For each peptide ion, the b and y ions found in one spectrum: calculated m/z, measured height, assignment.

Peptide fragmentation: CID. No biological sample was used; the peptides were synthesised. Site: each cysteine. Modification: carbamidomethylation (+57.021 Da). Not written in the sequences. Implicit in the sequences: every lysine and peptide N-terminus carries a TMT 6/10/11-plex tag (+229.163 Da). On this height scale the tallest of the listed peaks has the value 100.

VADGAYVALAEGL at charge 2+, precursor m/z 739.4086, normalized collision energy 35
[
m/z: 318.166 Int.: 13 <y3>
m/z: 389.203 Int.: 26 <y4>
m/z: 502.287 Int.: 17 <y5>
m/z: 572.324 Int.: 4 <b4>
m/z: 573.324 Int.: 26 <y6>
m/z: 643.361 Int.: 13 <b5>
m/z: 672.393 Int.: 13 <y7>
m/z: 806.425 Int.: 26 <b6>
m/z: 835.456 Int.: 9 <y8>
m/z: 905.493 Int.: 65 <b7>
m/z: 906.493 Int.: 22 <y9>
m/z: 976.530 Int.: 70 <b8>
m/z: 1089.614 Int.: 100 <b9>
m/z: 1149.579 Int.: 4 <y12>
m/z: 1160.651 Int.: 48 <b10>
]

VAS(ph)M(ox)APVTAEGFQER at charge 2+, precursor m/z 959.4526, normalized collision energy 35
[
m/z: 304.162 Int.: 2 <y2>
m/z: 329.239 Int.: 14 <b1>
m/z: 400.276 Int.: 14 <b2>
m/z: 418.698 Int.: 1 <y7²⁺>
m/z: 432.220 Int.: 3 <y3>
m/z: 469.222 Int.: 40 <y8²⁺>
m/z: 567.274 Int.: 3 <b3>
m/z: 579.289 Int.: 6 <y4>
m/z: 602.801 Int.: 12 <y11²⁺>
m/z: 636.310 Int.: 60 <y5>
m/z: 714.310 Int.: 6 <b4>
m/z: 759.818 Int.: 7 <y13²⁺>
m/z: 765.353 Int.: 19 <y6>
m/z: 785.347 Int.: 35 <b5>
m/z: 795.337 Int.: 4 <y14²⁺>
m/z: 836.390 Int.: 25 <y7>
m/z: 882.399 Int.: 17 <b6>
m/z: 937.437 Int.: 100 <y8>
m/z: 981.468 Int.: 13 <b7>
m/z: 1036.506 Int.: 4 <y9>
m/z: 1082.516 Int.: 6 <b8>
m/z: 1133.559 Int.: 89 <y10>
m/z: 1153.553 Int.: 6 <b9>
m/z: 1204.596 Int.: 25 <y11>
m/z: 1282.595 Int.: 22 <b10>
m/z: 1339.617 Int.: 3 <b11>
m/z: 1351.631 Int.: 27 <y12>
m/z: 1486.685 Int.: 6 <b12>
m/z: 1518.629 Int.: 6 <y13>
m/z: 1589.667 Int.: 7 <y14>
m/z: 1614.744 Int.: 2 <b13>
m/z: 1743.786 Int.: 9 <b14>
]

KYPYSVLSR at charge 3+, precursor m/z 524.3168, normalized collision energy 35
[
m/z: 175.119 Int.: 3 <y1>
m/z: 294.218 Int.: 10 <b1²⁺>
m/z: 362.703 Int.: 5 <y6²⁺>
m/z: 375.235 Int.: 13 <y3>
m/z: 411.229 Int.: 1 <y7²⁺>
m/z: 424.276 Int.: 2 <b3²⁺>
m/z: 474.303 Int.: 2 <y4>
m/z: 492.761 Int.: 2 <y8²⁺>
m/z: 505.807 Int.: 100 <b4²⁺>
m/z: 549.323 Int.: 18 <b5²⁺>
m/z: 561.336 Int.: 6 <y5>
m/z: 587.428 Int.: 3 <b1>
m/z: 598.858 Int.: 18 <b6²⁺>
m/z: 655.400 Int.: 23 <b7²⁺>
m/z: 698.916 Int.: 16 <b8²⁺>
m/z: 724.399 Int.: 3 <y6>
m/z: 750.491 Int.: 1 <b2>
m/z: 821.452 Int.: 14 <y7>
m/z: 984.515 Int.: 3 <y8>
]

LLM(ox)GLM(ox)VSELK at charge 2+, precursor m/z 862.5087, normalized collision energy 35
[
m/z: 343.254 Int.: 50 <b1>
m/z: 376.276 Int.: 50 <y1>
m/z: 456.338 Int.: 50 <b2>
m/z: 489.360 Int.: 100 <y2>
m/z: 705.434 Int.: 100 <y4>
m/z: 804.503 Int.: 50 <y5>
m/z: 1121.644 Int.: 50 <y8>
]

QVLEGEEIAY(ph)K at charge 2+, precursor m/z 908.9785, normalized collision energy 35
[
m/z: 358.229 Int.: 46 <b1>
m/z: 376.276 Int.: 34 <y1>
m/z: 457.297 Int.: 48 <b2>
m/z: 466.738 Int.: 1 <y5²⁺>
m/z: 570.381 Int.: 49 <b3>
m/z: 619.305 Int.: 26 <y2>
m/z: 680.834 Int.: 1 <y9²⁺>
m/z: 690.343 Int.: 48 <y3>
m/z: 699.424 Int.: 82 <b4>
m/z: 730.368 Int.: 2 <y10²⁺>
m/z: 756.445 Int.: 17 <b5>
m/z: 803.427 Int.: 45 <y4>
m/z: 885.488 Int.: 56 <b6>
m/z: 932.469 Int.: 9 <y5>
m/z: 1014.531 Int.: 52 <b7>
m/z: 1061.512 Int.: 6 <y6>
m/z: 1118.533 Int.: 100 <y7>
m/z: 1127.615 Int.: 40 <b8>
m/z: 1198.652 Int.: 32 <b9>
m/z: 1247.576 Int.: 11 <y8>
m/z: 1360.660 Int.: 36 <y9>
m/z: 1441.681 Int.: 19 <b10>
m/z: 1459.728 Int.: 28 <y10>
]

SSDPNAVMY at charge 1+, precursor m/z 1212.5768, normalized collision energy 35
[
m/z: 404.234 Int.: 3 <b2>
m/z: 519.261 Int.: 100 <b3>
m/z: 694.323 Int.: 4 <y6>
m/z: 730.357 Int.: 10 <b5>
m/z: 801.394 Int.: 38 <b6>
m/z: 900.462 Int.: 80 <b7>
m/z: 1031.503 Int.: 66 <b8>
]

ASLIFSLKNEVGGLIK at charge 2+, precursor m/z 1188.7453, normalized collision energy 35
[
m/z: 376.276 Int.: 65 <y1>
m/z: 388.239 Int.: 24 <b2>
m/z: 489.360 Int.: 27 <y2>
m/z: 501.323 Int.: 36 <b3>
m/z: 529.824 Int.: 3 <y8²⁺>
m/z: 602.444 Int.: 16 <y3>
m/z: 614.407 Int.: 53 <b4>
m/z: 659.465 Int.: 6 <y4>
m/z: 659.929 Int.: 9 <b8²⁺>
m/z: 708.453 Int.: 23 <y9²⁺>
m/z: 716.487 Int.: 72 <y5>
m/z: 761.476 Int.: 29 <b5>
m/z: 764.995 Int.: 8 <y10²⁺>
m/z: 781.471 Int.: 22 <b10²⁺>
m/z: 815.555 Int.: 35 <y6>
m/z: 831.006 Int.: 40 <b11²⁺>
m/z: 848.508 Int.: 21 <b6>
m/z: 859.516 Int.: 27 <b12²⁺>
m/z: 882.045 Int.: 10 <y12²⁺>
m/z: 888.027 Int.: 29 <b13²⁺>
m/z: 938.587 Int.: 44 <y13²⁺>
m/z: 944.598 Int.: 95 <y7>
m/z: 961.592 Int.: 23 <b7>
m/z: 995.129 Int.: 24 <y14²⁺>
m/z: 1001.111 Int.: 49 <b15²⁺>
m/z: 1038.645 Int.: 49 <y15²⁺>
m/z: 1058.641 Int.: 64 <y8>
m/z: 1318.850 Int.: 64 <b8>
m/z: 1415.899 Int.: 70 <y9>
m/z: 1432.893 Int.: 27 <b9>
m/z: 1528.983 Int.: 30 <y10>
m/z: 1561.935 Int.: 73 <b10>
m/z: 1616.015 Int.: 100 <y11>
m/z: 1661.004 Int.: 75 <b11>
m/z: 1718.025 Int.: 41 <b12>
m/z: 1763.083 Int.: 87 <y12>
m/z: 1775.047 Int.: 31 <b13>
m/z: 1876.167 Int.: 30 <y13>
m/z: 1888.131 Int.: 35 <b14>
m/z: 1989.251 Int.: 8 <y14>
]

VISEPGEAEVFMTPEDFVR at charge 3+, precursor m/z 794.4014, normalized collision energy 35
[
m/z: 381.693 Int.: 1 <y6²⁺>
m/z: 421.256 Int.: 1 <y3>
m/z: 442.323 Int.: 6 <b2>
m/z: 497.737 Int.: 2 <y8²⁺>
m/z: 529.355 Int.: 3 <b3>
m/z: 536.283 Int.: 5 <y4>
m/z: 620.805 Int.: 100 <y10²⁺>
m/z: 658.397 Int.: 28 <b4>
m/z: 665.325 Int.: 2 <y5>
m/z: 685.326 Int.: 2 <y11²⁺>
m/z: 720.845 Int.: 4 <y12²⁺>
m/z: 755.450 Int.: 3 <b5>
m/z: 762.378 Int.: 76 <y6>
m/z: 812.472 Int.: 7 <b6>
m/z: 813.877 Int.: 2 <y14²⁺>
m/z: 862.403 Int.: 2 <y15²⁺>
m/z: 863.426 Int.: 38 <y7>
m/z: 941.514 Int.: 15 <b7>
m/z: 994.466 Int.: 23 <y8>
m/z: 1012.551 Int.: 5 <b8>
m/z: 1026.983 Int.: 1 <y18²⁺>
m/z: 1141.594 Int.: 24 <b9>
m/z: 1240.662 Int.: 13 <b10>
m/z: 1387.731 Int.: 3 <b11>
m/z: 1518.771 Int.: 1 <b12>
]

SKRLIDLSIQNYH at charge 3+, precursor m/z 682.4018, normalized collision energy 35
[
m/z: 319.140 Int.: 3 <y2>
m/z: 415.784 Int.: 3 <b3²⁺>
m/z: 433.183 Int.: 2 <y3>
m/z: 528.868 Int.: 6 <b5²⁺>
m/z: 561.242 Int.: 2 <y4>
m/z: 586.382 Int.: 56 <b6²⁺>
m/z: 642.924 Int.: 5 <b7²⁺>
m/z: 674.460 Int.: 2 <b2>
m/z: 686.373 Int.: 6 <y11²⁺>
m/z: 742.982 Int.: 13 <b9²⁺>
m/z: 807.011 Int.: 31 <b10²⁺>
m/z: 864.033 Int.: 97 <b11²⁺>
m/z: 865.002 Int.: 20 <y12²⁺>
m/z: 874.442 Int.: 10 <y7>
m/z: 943.645 Int.: 1 <b4>
m/z: 945.564 Int.: 100 <b12²⁺>
m/z: 1171.756 Int.: 2 <b6>
]

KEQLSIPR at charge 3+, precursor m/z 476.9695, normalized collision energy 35
[
m/z: 175.119 Int.: 8 <y1>
m/z: 272.172 Int.: 10 <y2>
m/z: 294.218 Int.: 8 <b1²⁺>
m/z: 358.739 Int.: 48 <b2²⁺>
m/z: 385.256 Int.: 2 <y3>
m/z: 422.768 Int.: 42 <b3²⁺>
m/z: 472.288 Int.: 4 <y4>
m/z: 479.310 Int.: 8 <b4²⁺>
m/z: 522.826 Int.: 100 <b5²⁺>
m/z: 579.368 Int.: 42 <b6²⁺>
m/z: 585.372 Int.: 12 <y5>
m/z: 587.428 Int.: 2 <b1>
m/z: 627.895 Int.: 21 <b7²⁺>
m/z: 713.430 Int.: 19 <y6>
m/z: 842.473 Int.: 6 <y7>
]